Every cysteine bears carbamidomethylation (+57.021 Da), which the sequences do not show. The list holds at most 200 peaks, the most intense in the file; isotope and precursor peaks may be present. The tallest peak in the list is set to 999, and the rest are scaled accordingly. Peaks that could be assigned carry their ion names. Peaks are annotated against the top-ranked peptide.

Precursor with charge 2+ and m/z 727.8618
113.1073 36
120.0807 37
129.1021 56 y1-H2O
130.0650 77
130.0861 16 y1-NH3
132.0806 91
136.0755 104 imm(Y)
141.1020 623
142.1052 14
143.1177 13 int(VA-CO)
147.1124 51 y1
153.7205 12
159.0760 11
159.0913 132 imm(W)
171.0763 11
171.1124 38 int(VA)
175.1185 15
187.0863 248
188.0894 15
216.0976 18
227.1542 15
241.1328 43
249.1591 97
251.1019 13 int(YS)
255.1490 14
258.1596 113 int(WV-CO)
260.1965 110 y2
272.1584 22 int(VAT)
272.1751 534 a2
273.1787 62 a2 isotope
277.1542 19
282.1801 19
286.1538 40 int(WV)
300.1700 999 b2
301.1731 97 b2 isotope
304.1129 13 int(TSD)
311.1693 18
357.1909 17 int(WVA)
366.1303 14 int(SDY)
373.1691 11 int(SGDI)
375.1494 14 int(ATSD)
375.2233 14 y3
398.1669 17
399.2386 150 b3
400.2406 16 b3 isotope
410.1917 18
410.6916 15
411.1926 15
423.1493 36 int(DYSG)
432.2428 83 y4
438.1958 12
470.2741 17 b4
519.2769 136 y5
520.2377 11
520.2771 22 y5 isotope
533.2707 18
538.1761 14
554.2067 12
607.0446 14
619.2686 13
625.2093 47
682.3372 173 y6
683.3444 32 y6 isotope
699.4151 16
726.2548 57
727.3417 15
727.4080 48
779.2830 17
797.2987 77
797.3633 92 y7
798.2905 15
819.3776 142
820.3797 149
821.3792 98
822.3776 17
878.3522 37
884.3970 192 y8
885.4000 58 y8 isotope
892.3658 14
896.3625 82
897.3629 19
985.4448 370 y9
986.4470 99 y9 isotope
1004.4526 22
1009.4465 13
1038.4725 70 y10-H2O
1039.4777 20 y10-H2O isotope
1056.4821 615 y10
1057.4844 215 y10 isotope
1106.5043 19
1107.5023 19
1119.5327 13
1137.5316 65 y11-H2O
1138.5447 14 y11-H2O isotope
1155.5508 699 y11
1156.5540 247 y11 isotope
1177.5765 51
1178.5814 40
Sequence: LWVATSDYSGDIK
Est. probability: 0.99
Mods: none; Molecular formula: C66H99N15O22; Mass error: +0.1 ppm; Share of listed intensity explained: 69%; Bond coverage: 11 of 12; Protein match: Isoleucine--tRNA ligase (ileS, B9L8Z9); Location: 630-642; Precursor neutral mass: 1453.709 Da; Order not fixed by the main ion series: L1-W2

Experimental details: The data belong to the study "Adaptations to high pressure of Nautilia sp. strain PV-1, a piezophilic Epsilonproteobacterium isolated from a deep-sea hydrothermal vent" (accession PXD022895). In terms of species, the sample is from Nautilia sp. PV-1. The sample was digested using trypsin. MS/MS acquired on Q Exactive HF.